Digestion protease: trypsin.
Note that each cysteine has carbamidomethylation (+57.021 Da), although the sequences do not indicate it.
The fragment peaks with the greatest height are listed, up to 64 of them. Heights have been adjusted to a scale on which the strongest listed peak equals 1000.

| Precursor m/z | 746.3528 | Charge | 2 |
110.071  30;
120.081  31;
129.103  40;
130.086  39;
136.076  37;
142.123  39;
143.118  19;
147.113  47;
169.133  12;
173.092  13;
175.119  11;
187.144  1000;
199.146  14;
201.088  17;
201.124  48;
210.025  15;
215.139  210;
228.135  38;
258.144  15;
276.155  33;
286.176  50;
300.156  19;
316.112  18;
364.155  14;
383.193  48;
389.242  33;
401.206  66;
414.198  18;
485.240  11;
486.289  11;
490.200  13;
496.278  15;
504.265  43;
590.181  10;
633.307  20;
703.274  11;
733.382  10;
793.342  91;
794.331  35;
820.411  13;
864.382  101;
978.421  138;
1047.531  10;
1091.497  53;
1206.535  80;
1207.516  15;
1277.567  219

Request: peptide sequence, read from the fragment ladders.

Since the precursor at m/z 746.3528 has charge 2+, its neutral mass is 1490.691 Da.

y ladder (C-terminus first), start = water + proton (19.018):
y1 147.113: +128.095 = K
y2 276.155: +129.042 = E
y3 389.242: +113.087 = L/I
y4 504.265: +115.023 = D
y5 633.307: +129.042 = E
y6 793.342: +160.035 = C(+57.02)
y7 864.382: +71.040 = A
y8 978.421: +114.039 = N
y9 1091.497: +113.076 = L/I
y10 1206.535: +115.038 = D
y11 1277.567: +71.032 = A
Subtracting the last y ion from MH+: 214.13 = maybe L/I + T; order not shown

b ladder, starting at 1.007 for a proton, read from the N-terminus:
b2 215.139: +214.132 = maybe L/I + T; order not shown
b3 286.176: +71.037 = A
b4 401.206: +115.030 = D

What the steps support is [gap 214.132]ADLNACEDLEK; they leave the rest open. Each L may be isoleucine.

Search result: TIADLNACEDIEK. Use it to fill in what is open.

- TI: calculated 214.132, observed 214.132
The peptide's calculated mass is 1490.692 Da.

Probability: 99%
Interpreted peaks:
129.103,y1-H2O
130.086,y1-NH3
147.113,y1
187.144,a2
215.139,b2
228.135,int LN
258.144,y2-H2O
276.155,y2
286.176,b3
300.156,int IAD
383.193,b4-H2O
389.242,y3
401.206,b4
414.198,int ADLN
496.278,b5-H2O
504.265,y4
633.307,y5
793.342,y6
864.382,y7
978.421,y8
1091.497,y9
1206.535,y10
1277.567,y11